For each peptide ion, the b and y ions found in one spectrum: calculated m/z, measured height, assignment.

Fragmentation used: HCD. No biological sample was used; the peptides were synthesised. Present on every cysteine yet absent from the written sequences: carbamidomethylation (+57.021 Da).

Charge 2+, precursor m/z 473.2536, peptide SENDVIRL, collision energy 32
132.102 20 y1
217.082 360 b2
288.203 210 y2
331.125 20 b3
401.287 340 y3
446.152 50 b4
500.355 320 y4
615.382 300 y5
729.425 999 y6
858.468 30 y7

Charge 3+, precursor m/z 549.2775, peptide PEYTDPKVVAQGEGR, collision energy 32
175.119 20 y1
227.103 500 b2
232.140 120 y2
361.183 10 y3
390.166 160 b3
416.198 40 b7++
418.204 170 y4
465.732 50 b8++
472.270 130 y9++
491.214 40 b4
515.266 10 b9++
520.796 999 y10++
546.263 210 y5
578.309 20 y11++
606.241 629 b5
617.300 589 y6
628.833 50 y12++
703.293 30 b6
710.365 250 y13++
716.369 769 y7
774.886 170 y14++
815.437 669 y8
831.388 40 b7
930.457 20 b8
943.532 60 y9
1040.585 70 y10

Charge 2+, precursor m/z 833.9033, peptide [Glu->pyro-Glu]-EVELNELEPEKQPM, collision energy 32
150.058 50 y1
211.108 70 b2
247.111 999 y2
340.150 200 b3
375.170 40 y3
453.234 120 b4
503.265 50 y4
567.277 100 b5
696.320 539 b6
729.360 240 y6
809.404 40 b7
858.403 40 y7
938.447 20 b8
971.487 20 y8
1100.529 10 y9
1214.572 20 y10
1420.695 160 b12

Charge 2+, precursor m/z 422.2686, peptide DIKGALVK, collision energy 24
147.113 270 y1
229.118 110 b2
246.181 70 y2
308.213 280 y6++
359.265 20 y3
364.755 999 y7++
430.302 20 y4
485.272 40 b5
487.324 500 y5
598.356 140 b6
615.419 669 y6
697.424 100 b7